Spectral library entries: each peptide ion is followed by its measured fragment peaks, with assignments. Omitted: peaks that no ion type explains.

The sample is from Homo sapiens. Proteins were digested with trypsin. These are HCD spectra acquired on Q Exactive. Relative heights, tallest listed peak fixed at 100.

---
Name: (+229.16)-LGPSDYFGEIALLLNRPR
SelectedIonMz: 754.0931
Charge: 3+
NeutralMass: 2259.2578
peak_mz: [120.081, 136.076, 175.119, 185.129, 187.071, 205.098, 230.170, 255.146, 272.172, 298.212, 300.120, 315.260, 334.139, 343.255, 357.141, 400.276, 428.273, 441.288, 525.291, 533.348, 542.317, 584.362, 626.381, 638.374, 655.400, 699.388, 751.458, 768.483, 781.447, 834.457, 862.452, 864.543, 881.568, 935.580, 952.610, 959.514, 981.526, 1009.519, 1048.659, 1065.690, 1066.544, 1167.591, 1195.584, 1234.728, 1251.750, 1379.709, 1381.800]
y: [47, 38, 18, 6, 8, 7, 65, 9, 22, 6, 7, 19, 9, 30, 8, 24, 5, 7, 12, 17, 6, 6, 6, 21, 12, 100, 20, 13, 20, 7, 53, 17, 11, 30, 13, 14, 5, 12, 8, 6, 23, 9, 45, 13, 8, 6, 6]
label: ["immonium F", "immonium Y", "y1", "internal-IA", "internal-GE", "internal-FG", "intact tag", "y2-NH3", "y2", "internal-IAL", "internal-PSD", "a1", "internal-FGE", "b1", "internal-GPSD", "b2", "y3", "y7²⁺", "y4-NH3", "y9²⁺", "y4", "b4", "y11²⁺", "y5-NH3", "y5", "b5", "y6-NH3", "y6", "y13²⁺", "a6", "b6", "y7-NH3", "y7", "y8-NH3", "y8", "y17²⁺", "a7", "b7", "y9-NH3", "y9", "b8", "a9", "b9", "y11-NH3", "y11", "b11", "y12-NH3"]
Posterior probability: 0.99

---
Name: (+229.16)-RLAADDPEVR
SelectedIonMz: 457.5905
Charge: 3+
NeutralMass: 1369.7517
peak_mz: [157.108, 158.092, 175.119, 187.071, 193.639, 199.107, 227.103, 230.170, 250.645, 257.160, 274.187, 321.218, 326.171, 378.731, 385.219, 403.230, 427.239, 436.245, 482.329, 483.256, 484.771, 500.282, 549.291, 553.365, 615.307, 624.402, 739.429, 801.376, 854.458, 871.481]
y: [2, 16, 48, 2, 11, 4, 13, 35, 6, 8, 56, 2, 2, 50, 2, 5, 9, 100, 22, 6, 11, 80, 8, 21, 2, 7, 6, 2, 7, 8]
label: ["y1-H2O", "y1-NH3", "y1", "internal-AD", "b1²⁺", "internal-PE-CO", "internal-PE", "intact tag", "y4²⁺", "y2-NH3", "y2", "b4²⁺", "internal-PEV", "b5²⁺", "y3-H2O", "y3", "b6-H2O²⁺", "b6²⁺", "b2-NH3", "y4-NH3", "b7²⁺", "y4", "b8²⁺", "b3-NH3", "y5", "b4-NH3", "b5-NH3", "y7", "b6-NH3", "b6"]
Posterior probability: 0.99